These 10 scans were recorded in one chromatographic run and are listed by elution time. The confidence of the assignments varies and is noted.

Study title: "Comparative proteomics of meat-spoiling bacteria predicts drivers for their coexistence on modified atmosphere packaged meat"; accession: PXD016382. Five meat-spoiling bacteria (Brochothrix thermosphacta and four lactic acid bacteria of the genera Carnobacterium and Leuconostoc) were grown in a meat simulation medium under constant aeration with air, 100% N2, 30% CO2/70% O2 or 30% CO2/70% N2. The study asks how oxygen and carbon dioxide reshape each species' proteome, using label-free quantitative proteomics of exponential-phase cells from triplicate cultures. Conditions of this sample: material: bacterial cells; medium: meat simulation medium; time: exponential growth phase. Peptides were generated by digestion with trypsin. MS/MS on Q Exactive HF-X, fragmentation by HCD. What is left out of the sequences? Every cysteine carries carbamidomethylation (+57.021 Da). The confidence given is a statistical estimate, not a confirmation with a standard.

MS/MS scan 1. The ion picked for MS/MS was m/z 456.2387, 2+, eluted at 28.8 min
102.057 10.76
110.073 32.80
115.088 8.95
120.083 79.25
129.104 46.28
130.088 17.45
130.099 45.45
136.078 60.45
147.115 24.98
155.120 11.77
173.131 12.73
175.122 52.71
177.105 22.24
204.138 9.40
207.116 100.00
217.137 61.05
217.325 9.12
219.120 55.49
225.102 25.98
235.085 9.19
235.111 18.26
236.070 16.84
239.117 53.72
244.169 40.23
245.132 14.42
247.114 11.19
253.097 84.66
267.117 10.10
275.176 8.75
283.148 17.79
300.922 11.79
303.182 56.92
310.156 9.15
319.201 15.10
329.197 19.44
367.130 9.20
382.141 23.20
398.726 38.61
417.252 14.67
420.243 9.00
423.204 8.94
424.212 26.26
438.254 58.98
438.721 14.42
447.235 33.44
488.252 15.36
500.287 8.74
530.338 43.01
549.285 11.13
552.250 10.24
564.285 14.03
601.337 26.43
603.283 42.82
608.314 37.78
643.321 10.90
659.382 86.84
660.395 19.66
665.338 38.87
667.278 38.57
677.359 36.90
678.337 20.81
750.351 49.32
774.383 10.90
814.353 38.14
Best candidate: DHELIER - very high, 99%
Modified residues: none
Fragment assignments: y_1 at 175.122, y_3 at 417.252, y_4 at 530.338, y_5 at 659.382, y_6++ at 398.726, b_2 at 253.097, b_3 at 382.141, b_5 at 608.314, b_2-H2O at 235.085, a_2 at 225.102, precursor-H2O++ at 447.235, immonium E at 102.057, immonium H at 110.073

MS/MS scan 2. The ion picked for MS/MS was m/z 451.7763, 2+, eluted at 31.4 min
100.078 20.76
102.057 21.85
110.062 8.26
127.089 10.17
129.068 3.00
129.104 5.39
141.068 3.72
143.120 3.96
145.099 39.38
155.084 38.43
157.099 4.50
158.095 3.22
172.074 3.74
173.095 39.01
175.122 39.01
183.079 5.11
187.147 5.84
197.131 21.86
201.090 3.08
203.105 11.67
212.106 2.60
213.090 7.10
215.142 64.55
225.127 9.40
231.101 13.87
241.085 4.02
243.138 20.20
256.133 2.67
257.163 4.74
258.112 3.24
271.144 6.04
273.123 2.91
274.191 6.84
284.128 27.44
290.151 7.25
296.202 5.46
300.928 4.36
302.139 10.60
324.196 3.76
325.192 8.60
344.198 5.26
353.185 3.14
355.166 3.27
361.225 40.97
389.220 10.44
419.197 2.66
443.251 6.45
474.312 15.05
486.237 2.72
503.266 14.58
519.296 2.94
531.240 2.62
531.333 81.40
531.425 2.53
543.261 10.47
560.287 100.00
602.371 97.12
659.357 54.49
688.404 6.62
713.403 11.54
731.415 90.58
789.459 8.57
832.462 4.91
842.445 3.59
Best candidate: ITNVQLSK - moderate, 80% or other - very low, 20%
Fragment assignments: y_6 at 688.404, y_7 at 789.459, b_2 at 215.142, y_1-H2O at 129.104, b_2-H2O at 197.131, a_2 at 187.147, precursor-NH3++ at 443.251

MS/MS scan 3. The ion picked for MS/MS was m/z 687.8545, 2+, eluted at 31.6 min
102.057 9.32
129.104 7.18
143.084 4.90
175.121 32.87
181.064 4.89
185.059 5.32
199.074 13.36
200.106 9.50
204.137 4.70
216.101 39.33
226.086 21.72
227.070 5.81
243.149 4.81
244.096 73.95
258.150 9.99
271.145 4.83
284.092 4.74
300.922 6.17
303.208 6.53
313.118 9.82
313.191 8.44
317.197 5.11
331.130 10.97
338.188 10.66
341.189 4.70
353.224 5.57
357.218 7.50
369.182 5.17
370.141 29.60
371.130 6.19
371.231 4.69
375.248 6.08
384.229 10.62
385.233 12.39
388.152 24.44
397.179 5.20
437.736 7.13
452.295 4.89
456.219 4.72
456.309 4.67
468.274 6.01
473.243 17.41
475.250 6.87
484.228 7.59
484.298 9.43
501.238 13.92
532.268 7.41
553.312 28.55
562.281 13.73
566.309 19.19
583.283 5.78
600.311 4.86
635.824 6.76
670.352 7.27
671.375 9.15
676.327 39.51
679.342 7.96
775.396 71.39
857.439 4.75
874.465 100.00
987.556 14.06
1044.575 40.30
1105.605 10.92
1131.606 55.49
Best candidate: NESGIVVNSHYR - very high, 99%
Modified residues: none
Fragment assignments: y_1 at 175.121, y_2 at 338.188, y_3 at 475.250, y_4 at 562.281, y_5 at 676.327, y_6 at 775.396, y_7 at 874.465, y_7++ at 437.736, y_8 at 987.556, y_9 at 1044.575, y_10 at 1131.606, y_10++ at 566.309, b_2 at 244.096, b_3 at 331.130, b_4 at 388.152, b_5 at 501.238, b_6 at 600.311, y_7-NH3 at 857.439, b_2-H2O at 226.086, b_2-NH3 at 227.070, b_3-H2O at 313.118, b_4-H2O at 370.141, b_6-NH3 at 583.283, a_2 at 216.101, a_5 at 473.243, precursor-NH3++ at 679.342, int. SGI at 258.150, int. VVN at 313.191, int. SGIV at 357.218, immonium E at 102.057

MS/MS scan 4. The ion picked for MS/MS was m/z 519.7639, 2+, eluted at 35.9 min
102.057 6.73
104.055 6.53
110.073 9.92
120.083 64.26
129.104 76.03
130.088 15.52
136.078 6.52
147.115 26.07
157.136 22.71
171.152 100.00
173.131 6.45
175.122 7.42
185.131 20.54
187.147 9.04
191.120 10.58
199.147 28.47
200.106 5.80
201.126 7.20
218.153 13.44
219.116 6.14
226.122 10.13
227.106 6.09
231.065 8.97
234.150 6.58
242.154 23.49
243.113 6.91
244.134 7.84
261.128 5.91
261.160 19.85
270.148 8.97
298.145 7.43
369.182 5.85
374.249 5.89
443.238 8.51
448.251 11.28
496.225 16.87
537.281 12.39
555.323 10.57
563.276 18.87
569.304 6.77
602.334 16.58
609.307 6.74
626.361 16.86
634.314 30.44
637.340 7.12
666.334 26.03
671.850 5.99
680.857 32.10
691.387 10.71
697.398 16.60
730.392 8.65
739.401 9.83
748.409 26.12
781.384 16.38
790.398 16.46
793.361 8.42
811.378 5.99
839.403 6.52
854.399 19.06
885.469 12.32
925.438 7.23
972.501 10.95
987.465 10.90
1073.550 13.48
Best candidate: LAGMGISM(+15.99)SR - very high, 99%
Modified residues: oxidation on M8
Fragment assignments: y_1 at 175.122, y_4 at 496.225, y_5 at 609.307, y_6 at 666.334, y_8 at 854.399, y_9 at 925.438, b_2 at 185.131, b_3 at 242.154, y_6-CH4SO at 602.334, y_8-CH4SO at 790.398, a_2 at 157.136, immonium M at 104.055
Likely co-fragmented peptide: VVSSITSHGPGYLNK, 3+, precursor 520.29. Ions: y_1 at 147.115, b_2 at 199.147, y_2 at 261.160, y_6 at 691.387, y_7 at 748.409, y_8 at 885.469, y_9 at 972.501, y_10 at 1073.550

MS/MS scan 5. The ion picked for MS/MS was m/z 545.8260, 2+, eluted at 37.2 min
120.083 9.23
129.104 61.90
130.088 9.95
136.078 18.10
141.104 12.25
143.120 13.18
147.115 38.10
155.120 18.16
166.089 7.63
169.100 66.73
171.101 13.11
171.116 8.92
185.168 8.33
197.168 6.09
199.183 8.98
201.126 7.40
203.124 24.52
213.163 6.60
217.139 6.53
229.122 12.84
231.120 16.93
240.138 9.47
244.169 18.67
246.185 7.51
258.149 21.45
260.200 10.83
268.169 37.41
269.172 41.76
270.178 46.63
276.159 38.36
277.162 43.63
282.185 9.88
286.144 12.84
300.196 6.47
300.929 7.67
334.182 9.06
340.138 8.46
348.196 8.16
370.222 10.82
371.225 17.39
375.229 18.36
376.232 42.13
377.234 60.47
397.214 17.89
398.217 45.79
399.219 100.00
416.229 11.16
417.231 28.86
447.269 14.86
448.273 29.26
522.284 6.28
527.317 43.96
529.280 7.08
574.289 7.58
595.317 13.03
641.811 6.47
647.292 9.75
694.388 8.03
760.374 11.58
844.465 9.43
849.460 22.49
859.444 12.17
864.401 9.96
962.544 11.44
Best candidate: KLAELQNFK - high, 90%
Modified residues: none
Fragment assignments: y_1 at 147.115, y_7 at 849.460, y_8 at 962.544, y_1-NH3 at 130.088, y_7-H2O++ at 416.229, b_5-H2O++ at 269.172, immonium F at 120.083

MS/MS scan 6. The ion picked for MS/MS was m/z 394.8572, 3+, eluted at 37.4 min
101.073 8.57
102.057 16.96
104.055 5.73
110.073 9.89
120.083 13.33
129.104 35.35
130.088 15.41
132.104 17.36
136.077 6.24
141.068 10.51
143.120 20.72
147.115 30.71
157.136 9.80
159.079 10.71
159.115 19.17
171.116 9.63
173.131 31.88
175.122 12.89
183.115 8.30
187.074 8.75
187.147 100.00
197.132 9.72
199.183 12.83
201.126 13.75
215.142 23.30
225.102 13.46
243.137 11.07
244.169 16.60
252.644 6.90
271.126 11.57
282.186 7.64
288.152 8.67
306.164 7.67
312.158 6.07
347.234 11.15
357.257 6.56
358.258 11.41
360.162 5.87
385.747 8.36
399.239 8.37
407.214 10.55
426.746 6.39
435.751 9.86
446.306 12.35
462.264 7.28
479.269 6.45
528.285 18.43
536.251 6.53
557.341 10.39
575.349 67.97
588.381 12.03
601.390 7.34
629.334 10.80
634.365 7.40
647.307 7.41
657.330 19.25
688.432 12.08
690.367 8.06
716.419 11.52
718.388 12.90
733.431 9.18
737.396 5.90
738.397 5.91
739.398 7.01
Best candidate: MRPFDETMR - high, 90%
Modified residues: none
Fragment assignments: y_1 at 175.122, y_2 at 306.164, y_3 at 407.214, y_4 at 536.251, b_2 at 288.152, b_5 at 647.307, b_2-NH3 at 271.126, immonium E at 102.057, immonium M at 104.055, immonium F at 120.083
Likely co-fragmented peptide: TLEVTVK, 2+, precursor 395.24. Ions: y_1 at 147.115, b_2 at 215.142, y_3 at 347.234, y_4 at 446.306, y_5 at 575.349, y_6 at 688.432

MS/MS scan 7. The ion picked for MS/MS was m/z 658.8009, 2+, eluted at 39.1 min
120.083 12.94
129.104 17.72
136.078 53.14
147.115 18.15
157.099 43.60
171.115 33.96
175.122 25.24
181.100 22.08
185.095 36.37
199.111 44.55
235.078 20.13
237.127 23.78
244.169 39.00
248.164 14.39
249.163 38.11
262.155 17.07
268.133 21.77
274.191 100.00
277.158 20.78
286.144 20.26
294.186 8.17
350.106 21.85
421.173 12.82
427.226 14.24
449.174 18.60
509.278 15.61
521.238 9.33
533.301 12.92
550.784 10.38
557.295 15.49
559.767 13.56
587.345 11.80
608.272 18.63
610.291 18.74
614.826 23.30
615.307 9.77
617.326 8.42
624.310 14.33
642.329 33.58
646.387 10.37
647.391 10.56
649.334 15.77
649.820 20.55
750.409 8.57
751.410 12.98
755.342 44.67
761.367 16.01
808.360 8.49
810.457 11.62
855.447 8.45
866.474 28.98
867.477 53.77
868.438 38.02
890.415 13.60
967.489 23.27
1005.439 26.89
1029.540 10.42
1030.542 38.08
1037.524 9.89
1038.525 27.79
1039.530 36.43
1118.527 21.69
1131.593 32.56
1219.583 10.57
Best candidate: M(+15.99)SDVIFSGSDSR - high, 90%
Modified residues: oxidation on M1
Fragment assignments: y_1 at 175.122, y_2 at 262.155, y_5 at 521.238, y_6 at 608.272, y_7 at 755.342, y_9 at 967.489, b_2 at 235.078, b_3 at 350.106, b_4 at 449.174, immonium F at 120.083
Likely co-fragmented peptide: SPTYGYITSTPK, 2+, precursor 657.84. Ions: y_1 at 147.115, b_2 at 185.095, y_2 at 244.169, b_3 at 286.144, y_5 at 533.301, y_6 at 646.387, y_8 at 866.474, y_9 at 1029.540

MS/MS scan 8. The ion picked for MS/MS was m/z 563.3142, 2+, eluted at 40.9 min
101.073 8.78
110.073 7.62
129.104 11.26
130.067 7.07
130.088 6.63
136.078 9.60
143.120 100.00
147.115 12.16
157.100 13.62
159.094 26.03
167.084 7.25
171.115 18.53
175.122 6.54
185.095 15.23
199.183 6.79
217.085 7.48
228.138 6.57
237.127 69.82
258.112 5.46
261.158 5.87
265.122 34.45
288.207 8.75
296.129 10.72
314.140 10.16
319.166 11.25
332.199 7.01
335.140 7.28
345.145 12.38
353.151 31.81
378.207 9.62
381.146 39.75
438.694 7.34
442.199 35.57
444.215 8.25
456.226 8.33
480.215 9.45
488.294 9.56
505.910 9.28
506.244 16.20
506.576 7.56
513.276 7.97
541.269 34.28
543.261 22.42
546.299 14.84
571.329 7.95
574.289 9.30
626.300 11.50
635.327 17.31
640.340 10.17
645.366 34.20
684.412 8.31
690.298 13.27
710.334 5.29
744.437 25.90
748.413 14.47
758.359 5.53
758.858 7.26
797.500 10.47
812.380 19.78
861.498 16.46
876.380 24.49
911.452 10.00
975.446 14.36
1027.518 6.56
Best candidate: TYLIM(+15.99)GVANK - high, 90%
Modified residues: oxidation on M5
Fragment assignments: y_1 at 147.115, y_2 at 261.158, y_3 at 332.199, y_5 at 488.294, y_6 at 635.327, y_7 at 748.413, y_8 at 861.498, b_2 at 265.122, b_3 at 378.207, y_1-H2O at 129.104, y_1-NH3 at 130.088, y_6-CH4SO at 571.329, y_7-CH4SO at 684.412, y_8-CH4SO at 797.500, a_2 at 237.127, int. GVA at 228.138, immonium Y at 136.078

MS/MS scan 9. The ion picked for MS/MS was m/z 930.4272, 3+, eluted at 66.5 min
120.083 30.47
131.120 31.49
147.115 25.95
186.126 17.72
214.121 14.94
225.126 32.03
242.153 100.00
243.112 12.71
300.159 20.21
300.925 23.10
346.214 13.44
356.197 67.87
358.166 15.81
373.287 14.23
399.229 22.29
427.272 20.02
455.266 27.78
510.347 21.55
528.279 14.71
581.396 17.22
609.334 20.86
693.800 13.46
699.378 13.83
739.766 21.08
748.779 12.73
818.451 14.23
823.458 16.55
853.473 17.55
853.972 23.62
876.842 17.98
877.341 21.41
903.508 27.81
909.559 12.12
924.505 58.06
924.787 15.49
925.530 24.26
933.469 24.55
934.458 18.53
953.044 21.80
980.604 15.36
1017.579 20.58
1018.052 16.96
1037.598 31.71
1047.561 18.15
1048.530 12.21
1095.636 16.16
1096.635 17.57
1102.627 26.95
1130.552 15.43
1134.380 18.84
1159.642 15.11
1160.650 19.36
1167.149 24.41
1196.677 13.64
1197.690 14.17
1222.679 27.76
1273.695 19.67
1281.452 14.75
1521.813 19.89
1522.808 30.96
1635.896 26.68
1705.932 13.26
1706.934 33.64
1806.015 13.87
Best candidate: DFEHEMDDDFNTANAITTLYDLAK - high, 90%
Modified residues: none
Fragment assignments: y_1 at 147.115, y_5 at 609.334, y_7 at 823.458, y_8 at 924.505, y_9 at 1037.598, y_11 at 1222.679, b_9 at 1134.380, b_10 at 1281.452, b_12++ at 748.779, b_15++ at 876.842, y_17-H2O++ at 934.458, b_12-H2O++ at 739.766, int. DLA at 300.159, immonium F at 120.083, b_15++ isotope at 877.341
Likely co-fragmented peptide: EDILEVLISEEEIAQK, 2+, precursor 929.50. Ions: y_3 at 346.214, b_3 at 358.166, b_8 at 925.530, y_8 at 933.469

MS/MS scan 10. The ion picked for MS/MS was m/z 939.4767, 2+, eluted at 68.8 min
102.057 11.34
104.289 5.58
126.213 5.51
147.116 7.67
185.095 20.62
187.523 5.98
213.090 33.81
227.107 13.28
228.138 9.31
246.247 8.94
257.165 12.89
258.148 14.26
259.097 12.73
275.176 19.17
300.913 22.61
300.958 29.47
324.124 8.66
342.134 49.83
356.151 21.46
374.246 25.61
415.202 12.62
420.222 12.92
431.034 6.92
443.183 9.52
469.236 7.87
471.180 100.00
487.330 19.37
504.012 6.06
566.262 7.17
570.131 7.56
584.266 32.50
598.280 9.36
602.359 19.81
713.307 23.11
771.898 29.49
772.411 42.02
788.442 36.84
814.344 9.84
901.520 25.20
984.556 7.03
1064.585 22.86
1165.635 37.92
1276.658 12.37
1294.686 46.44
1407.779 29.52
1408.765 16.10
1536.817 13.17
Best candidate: DPEEIETYIWDIVQK - very high, 99%
Modified residues: none
Fragment assignments: y_1 at 147.116, y_2 at 275.176, y_3 at 374.246, y_4 at 487.330, y_5 at 602.359, y_6 at 788.442, y_7 at 901.520, y_8 at 1064.585, y_9 at 1165.635, y_10 at 1294.686, y_11 at 1407.779, y_12 at 1536.817, b_2 at 213.090, b_3 at 342.134, b_4 at 471.180, b_5 at 584.266, b_6 at 713.307, y_2-H2O at 257.165, y_2-NH3 at 258.148, y_10-H2O at 1276.658, b_3-H2O at 324.124, a_2 at 185.095, a_4 at 443.183, int. PE at 227.107, int. VQ at 228.138, int. EE at 259.097, int. PEE at 356.151, int. IWD at 415.202, int. PEEI at 469.236, int. PEEIE at 598.280, immonium E at 102.057